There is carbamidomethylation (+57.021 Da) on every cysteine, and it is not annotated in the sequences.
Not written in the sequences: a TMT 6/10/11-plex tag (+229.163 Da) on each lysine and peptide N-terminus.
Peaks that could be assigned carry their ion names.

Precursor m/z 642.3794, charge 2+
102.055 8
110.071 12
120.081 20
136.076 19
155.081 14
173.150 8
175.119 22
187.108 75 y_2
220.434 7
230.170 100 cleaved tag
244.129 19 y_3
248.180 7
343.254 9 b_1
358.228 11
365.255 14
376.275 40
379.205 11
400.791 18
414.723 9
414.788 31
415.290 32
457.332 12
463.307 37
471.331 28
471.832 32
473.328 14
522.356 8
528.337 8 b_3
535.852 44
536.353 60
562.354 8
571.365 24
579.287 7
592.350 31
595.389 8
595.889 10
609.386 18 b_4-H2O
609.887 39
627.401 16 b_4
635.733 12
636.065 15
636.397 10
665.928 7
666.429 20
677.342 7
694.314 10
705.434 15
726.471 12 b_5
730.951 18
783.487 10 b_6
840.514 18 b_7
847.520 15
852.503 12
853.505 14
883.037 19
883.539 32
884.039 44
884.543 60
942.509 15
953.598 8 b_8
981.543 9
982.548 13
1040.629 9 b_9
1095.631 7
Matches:
* LANVVGGLSGPA - 99%
Calculated monoisotopic mass: 1282.7448 Da | Mass error: -0.4 ppm | Intensity explained: 23% | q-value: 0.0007 | Taxon: Oceanidesulfovibrio marinus | Precursor neutral mass: 1282.744 Da | Stretches of unproven order: A2-N3, P11-A12

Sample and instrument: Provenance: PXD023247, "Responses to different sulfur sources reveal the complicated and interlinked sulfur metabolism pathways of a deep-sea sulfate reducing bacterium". In terms of species, the sample is from Oceanidesulfovibrio marinus. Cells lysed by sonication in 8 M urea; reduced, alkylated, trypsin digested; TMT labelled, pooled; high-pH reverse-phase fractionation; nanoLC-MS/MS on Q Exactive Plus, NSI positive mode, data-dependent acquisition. The sample: run type: fraction series; strain: CS1; material: cells. Proteolytic enzyme: trypsin. Mass spectrometer: Q Exactive Plus. Fragmentation method: HCD.